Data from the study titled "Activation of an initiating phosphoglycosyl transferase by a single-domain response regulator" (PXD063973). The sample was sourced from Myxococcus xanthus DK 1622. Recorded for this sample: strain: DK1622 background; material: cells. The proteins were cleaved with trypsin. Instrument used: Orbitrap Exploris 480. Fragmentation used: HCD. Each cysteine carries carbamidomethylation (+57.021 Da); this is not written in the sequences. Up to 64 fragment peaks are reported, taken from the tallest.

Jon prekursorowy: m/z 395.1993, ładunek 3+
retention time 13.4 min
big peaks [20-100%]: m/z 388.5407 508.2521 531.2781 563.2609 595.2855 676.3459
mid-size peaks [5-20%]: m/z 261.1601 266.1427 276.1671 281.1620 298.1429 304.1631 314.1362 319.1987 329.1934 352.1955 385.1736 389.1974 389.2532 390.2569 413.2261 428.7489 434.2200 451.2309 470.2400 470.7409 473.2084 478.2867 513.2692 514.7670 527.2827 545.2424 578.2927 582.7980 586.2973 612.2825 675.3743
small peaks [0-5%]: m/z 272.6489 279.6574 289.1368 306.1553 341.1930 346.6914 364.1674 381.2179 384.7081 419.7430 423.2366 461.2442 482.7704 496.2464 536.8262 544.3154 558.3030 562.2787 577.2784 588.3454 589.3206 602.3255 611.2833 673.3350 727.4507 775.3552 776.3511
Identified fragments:
- y2 +ER, 304.1631
- y3 +F, 451.2309
- y4 +G, 508.2521
- y5 +S, 595.2855
- y5²⁺, 298.1429
- b4, 461.2442
- b6 +GA, 589.3206
- b7 +S, 676.3459
- y5-H2O, 577.2784
- y5-H2O²⁺, 289.1368
- prec-H2O³⁺, 389.1974
Suggested sequence: GKQFGASGFER (prob. 0.99)
Mods: none
Formula: C52H78N16O16
Monoisotopic mass: 1182.5782 Da
Mass error: -1.8 ppm
Explained intensity: 19%
Bonds covered: 5 of 10
Source protein: Serine/threonine protein kinase (MXAN_5696, Q1D0I9)